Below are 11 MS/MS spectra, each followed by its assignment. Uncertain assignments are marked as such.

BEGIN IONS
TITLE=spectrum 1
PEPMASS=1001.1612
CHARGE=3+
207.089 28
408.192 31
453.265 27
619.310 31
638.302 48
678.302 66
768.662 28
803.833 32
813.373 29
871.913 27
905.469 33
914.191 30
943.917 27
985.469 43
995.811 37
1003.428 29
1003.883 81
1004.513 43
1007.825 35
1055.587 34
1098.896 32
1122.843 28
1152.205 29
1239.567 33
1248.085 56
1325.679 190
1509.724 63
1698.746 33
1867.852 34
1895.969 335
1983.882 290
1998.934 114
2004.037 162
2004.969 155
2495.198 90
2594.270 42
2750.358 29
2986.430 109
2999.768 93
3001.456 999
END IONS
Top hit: NHGVVMPDANKENTLNQLVGAAFGAAGQR, carrying a sodium ion in place of a proton (+21.982 Da) at an undetermined site
Posterior probability: 40%
Explained peaks: 408.192 -> b4; 638.302 -> b6; 813.373 -> b15-NH3++; 905.469 -> y10; 1004.513 -> y11; 1239.567 -> y24-NH3++; 1248.085 -> y24++; 1867.852 -> b17-NH3; 2495.198 -> y24; 2594.270 -> y25; 2750.358 -> y27; 3001.456 -> prec

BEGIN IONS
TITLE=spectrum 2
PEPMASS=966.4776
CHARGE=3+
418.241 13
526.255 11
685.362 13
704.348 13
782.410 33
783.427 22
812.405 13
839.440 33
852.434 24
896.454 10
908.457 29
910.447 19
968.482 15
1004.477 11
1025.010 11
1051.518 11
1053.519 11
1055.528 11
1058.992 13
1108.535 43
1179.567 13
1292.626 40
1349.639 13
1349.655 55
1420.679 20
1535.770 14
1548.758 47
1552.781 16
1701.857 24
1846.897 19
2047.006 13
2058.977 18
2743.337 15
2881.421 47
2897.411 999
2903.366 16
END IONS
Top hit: EGGKGPRGETGPAGRPGEVGP(+15.99)P(+15.99)GPP(+15.99)GPAGEK
Posterior probability: 10%
Competing matches: EGGKGPRGETGPAGRPGEVGPP(+15.99)GP(+15.99)P(+15.99)GPAGEK [10%]; EGGKGPRGETGPAGRPGEVGPP(+15.99)GPP(+15.99)GP(+15.99)AGEK [10%]
Explained peaks (top candidate): 526.255 -> b6; 704.348 -> b15++; 852.434 -> y18++; 1051.518 -> y11; 1108.535 -> y12; 1846.897 -> b20; 2897.411 -> prec

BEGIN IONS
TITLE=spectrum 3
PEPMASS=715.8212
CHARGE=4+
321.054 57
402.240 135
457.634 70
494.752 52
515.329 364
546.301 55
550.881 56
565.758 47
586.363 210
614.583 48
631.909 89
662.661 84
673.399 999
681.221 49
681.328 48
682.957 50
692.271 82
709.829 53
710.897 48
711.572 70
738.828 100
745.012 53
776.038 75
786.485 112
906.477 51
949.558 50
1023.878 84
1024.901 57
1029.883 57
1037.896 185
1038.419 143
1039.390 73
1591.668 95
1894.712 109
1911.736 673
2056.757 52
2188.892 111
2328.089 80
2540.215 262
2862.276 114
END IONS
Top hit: C(+57.02)C(+57.02)TLPEDQRLPC(+57.02)VEDYLSAILNR with a calcium ion in place of two protons (+37.947 Da) (unlocalised)
Posterior probability: 40%
Explained peaks: 402.240 -> y3; 515.329 -> y4; 586.363 -> y5; 673.399 -> y6; 711.572 -> prec-NH3++++; 776.038 -> y19+++; 786.485 -> y7; 949.558 -> y8; 1037.896 -> b16++; 1894.712 -> b15-NH3; 1911.736 -> b15; 2056.757 -> b16-H2O; 2540.215 -> y21

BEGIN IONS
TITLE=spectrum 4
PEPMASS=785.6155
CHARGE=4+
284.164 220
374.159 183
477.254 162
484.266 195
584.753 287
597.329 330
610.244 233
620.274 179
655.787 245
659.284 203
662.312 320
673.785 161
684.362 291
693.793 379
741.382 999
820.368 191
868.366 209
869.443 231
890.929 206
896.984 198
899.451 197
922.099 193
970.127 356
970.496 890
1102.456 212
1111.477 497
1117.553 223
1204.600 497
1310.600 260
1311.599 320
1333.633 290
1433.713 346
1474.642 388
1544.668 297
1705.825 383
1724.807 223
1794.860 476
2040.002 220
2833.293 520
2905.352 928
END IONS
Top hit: AYAAN(+0.98)SHQEQMLAQYVESFTQGSIEAHK
Posterior probability: 35%
Competing matches: AYAANSHQEQ(+0.98)MLAQYVESFTQGSIEAHK [20%]; AYAANSHQ(+0.98)EQMLAQYVESFTQGSIEAHK [15%]; AYAANSHQEQMLAQ(+0.98)YVESFTQGSIEAHK [15%]
Explained peaks (top candidate): 597.329 -> y5; 684.362 -> y6; 741.382 -> y7; 869.443 -> y8; 970.496 -> y9; 1117.553 -> y10; 1204.600 -> y11; 1333.633 -> y12; 1544.668 -> b14; 1705.825 -> y15-H2O; 1794.860 -> y16; 2905.352 -> y26

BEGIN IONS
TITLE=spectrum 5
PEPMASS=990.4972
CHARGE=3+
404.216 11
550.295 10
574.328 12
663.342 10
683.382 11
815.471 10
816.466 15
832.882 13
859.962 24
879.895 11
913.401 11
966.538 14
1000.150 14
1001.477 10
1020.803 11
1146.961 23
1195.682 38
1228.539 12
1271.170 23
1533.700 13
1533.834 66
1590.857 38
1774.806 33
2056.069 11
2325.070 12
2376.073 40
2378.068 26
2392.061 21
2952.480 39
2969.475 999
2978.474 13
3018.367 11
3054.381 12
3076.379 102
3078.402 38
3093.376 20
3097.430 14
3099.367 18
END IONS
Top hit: GDAGQP(+15.99)GEKGPP(+15.99)GAQGPPGSP(+15.99)GPLGIAGLTGAR
Posterior probability: 35%
Explained peaks: 574.328 -> y6; 815.471 -> y9; 859.962 -> y19++; 913.401 -> b10; 1195.682 -> y13; 1271.170 -> y28++; 1533.700 -> b17; 1533.834 -> y17; 1590.857 -> y18; 1774.806 -> b20; 2325.070 -> b26; 2969.475 -> prec

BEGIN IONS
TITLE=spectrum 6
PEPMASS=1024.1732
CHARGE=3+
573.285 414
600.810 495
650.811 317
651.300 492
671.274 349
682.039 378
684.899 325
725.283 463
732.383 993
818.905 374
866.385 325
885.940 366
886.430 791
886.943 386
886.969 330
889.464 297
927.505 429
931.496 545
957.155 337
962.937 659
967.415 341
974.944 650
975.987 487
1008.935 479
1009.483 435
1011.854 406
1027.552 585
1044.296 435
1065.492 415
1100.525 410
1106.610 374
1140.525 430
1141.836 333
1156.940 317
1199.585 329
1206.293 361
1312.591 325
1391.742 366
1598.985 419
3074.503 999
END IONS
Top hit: not identified

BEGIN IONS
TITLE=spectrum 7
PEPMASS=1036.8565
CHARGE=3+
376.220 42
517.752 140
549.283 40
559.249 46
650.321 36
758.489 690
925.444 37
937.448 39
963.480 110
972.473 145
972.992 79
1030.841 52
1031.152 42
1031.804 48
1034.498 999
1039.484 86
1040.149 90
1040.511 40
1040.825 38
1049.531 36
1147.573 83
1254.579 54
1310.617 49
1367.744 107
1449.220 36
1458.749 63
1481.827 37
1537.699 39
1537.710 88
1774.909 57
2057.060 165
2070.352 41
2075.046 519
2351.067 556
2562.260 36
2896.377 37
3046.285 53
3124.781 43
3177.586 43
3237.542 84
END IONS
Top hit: LVYLLRPPMTNC(+57.02)ISN(+0.98)STLPTGETSVDTK
Posterior probability: 85%
Backbone bonds with an ion: 10 of 27
Explained peaks: 376.220 -> b3; 517.752 -> y10++; 549.283 -> y5; 758.489 -> b6; 937.448 -> y9; 972.473 -> b17-H2O++; 1030.841 -> prec-H2O+++; 1034.498 -> y10; 1147.573 -> y11; 1310.617 -> y24++; 1458.749 -> b12; 1537.710 -> y15; 2057.060 -> b18-H2O; 2075.046 -> b18; 2351.067 -> y22; 2896.377 -> y26

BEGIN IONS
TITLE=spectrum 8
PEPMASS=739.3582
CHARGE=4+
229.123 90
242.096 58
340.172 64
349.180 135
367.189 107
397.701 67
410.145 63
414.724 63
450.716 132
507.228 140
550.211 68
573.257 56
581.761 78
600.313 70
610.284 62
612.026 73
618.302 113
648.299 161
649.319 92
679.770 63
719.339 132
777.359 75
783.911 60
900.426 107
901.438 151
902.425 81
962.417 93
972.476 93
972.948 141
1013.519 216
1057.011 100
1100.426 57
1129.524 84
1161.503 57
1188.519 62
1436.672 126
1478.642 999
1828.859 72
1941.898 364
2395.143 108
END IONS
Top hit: GHP(+15.99)GPVGPQGLP(+15.99)GAAGHP(+15.99)GVEGPEGPP(+15.99)GPTGR
Posterior probability: 30%
Explained peaks: 349.180 -> y7++; 450.716 -> b10++; 507.228 -> int. P(+15.99)GAAGH; 600.313 -> y6; 610.284 -> y20+++; 618.302 -> b7; 900.426 -> b10; 1013.519 -> b11; 1129.524 -> b25++; 1828.859 -> y20; 1941.898 -> y21

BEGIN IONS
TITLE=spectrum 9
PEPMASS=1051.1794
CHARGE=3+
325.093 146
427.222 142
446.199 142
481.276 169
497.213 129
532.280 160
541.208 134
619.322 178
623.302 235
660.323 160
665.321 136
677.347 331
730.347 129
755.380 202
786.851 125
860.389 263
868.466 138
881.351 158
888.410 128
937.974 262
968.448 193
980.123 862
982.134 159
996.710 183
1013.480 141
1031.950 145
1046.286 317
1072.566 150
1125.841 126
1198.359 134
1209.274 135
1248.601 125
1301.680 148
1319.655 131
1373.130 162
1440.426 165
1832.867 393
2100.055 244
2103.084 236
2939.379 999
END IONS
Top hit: LVPVMNDC(+57.02)YILLFDQDTNMLHSIQDR via the M+1 peak
Posterior probability: 45%
Competing matches: LVPVMN(+0.98)DC(+57.02)YILLFDQDTNMLHSIQDR [10%]
Explained peaks (top candidate): 665.321 -> y11++; 755.380 -> y6; 786.851 -> y13++; 860.389 -> y14++; 868.466 -> y7; 980.123 -> y24+++; 1832.867 -> y15

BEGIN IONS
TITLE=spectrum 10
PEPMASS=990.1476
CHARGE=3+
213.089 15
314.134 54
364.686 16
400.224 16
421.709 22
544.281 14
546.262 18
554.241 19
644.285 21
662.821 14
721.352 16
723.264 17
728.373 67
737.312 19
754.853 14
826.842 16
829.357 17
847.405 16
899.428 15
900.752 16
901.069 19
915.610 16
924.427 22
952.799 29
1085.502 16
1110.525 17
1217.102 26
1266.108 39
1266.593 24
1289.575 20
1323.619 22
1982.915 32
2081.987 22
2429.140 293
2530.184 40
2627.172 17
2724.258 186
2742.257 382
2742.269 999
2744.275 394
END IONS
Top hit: LIPDTPYSVNIVALYSDGEGNPSPSQGR and a sodium ion in place of a proton (+21.982 Da), position not fixed by the fragments
Posterior probability: 40%
Explained peaks: 314.134 -> int. PDT; 364.686 -> y7++; 421.709 -> y8++; 544.281 -> y5; 554.241 -> y11++; 728.373 -> y7; 899.428 -> y9; 1982.915 -> y19; 2081.987 -> y20; 2429.140 -> y23; 2530.184 -> y24; 2627.172 -> y25-H2O; 2724.258 -> y26-H2O; 2742.257 -> y26

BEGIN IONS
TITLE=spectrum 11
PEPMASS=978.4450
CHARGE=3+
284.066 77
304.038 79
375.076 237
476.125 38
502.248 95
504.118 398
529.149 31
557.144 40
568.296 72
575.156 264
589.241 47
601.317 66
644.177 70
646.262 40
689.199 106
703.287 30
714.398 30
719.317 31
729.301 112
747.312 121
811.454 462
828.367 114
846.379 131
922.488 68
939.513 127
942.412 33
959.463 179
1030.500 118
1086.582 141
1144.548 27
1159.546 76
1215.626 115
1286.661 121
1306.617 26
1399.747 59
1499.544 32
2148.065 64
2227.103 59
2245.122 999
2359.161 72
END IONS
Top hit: C(+39.99)C(+57.02)AEANPPAC(+57.02)YGTVLAEFQPLVEEPK
Posterior probability: 90%
Backbone bonds with an ion: 15 of 25
Explained peaks: 304.038 -> b2; 375.076 -> b3; 476.125 -> a4; 502.248 -> y4; 504.118 -> b4; 557.144 -> b5-H2O; 568.296 -> int. PLVEE; 575.156 -> b5; 589.241 -> int. PPAC(+57.02)Y; 601.317 -> y5; 646.262 -> int. PPAC(+57.02)YG; 689.199 -> b6; 714.398 -> y6; 811.454 -> y7; 922.488 -> y8-NH3; 939.513 -> y8; 1086.582 -> y9; 1215.626 -> y10; 1286.661 -> y11; 1306.617 -> y24-H2O++; 1399.747 -> y12; 2148.065 -> y19; 2227.103 -> y20-H2O; 2245.122 -> y20; 2359.161 -> y21

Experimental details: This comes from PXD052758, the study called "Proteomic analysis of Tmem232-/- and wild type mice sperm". Sample: Mus musculus. Proteins were subjected to digestion with trypsin. Run on timsTOF Pro. These are deconvoluted peaks, so an ion of higher charge, the precursor included, can appear at its 1+ m/z.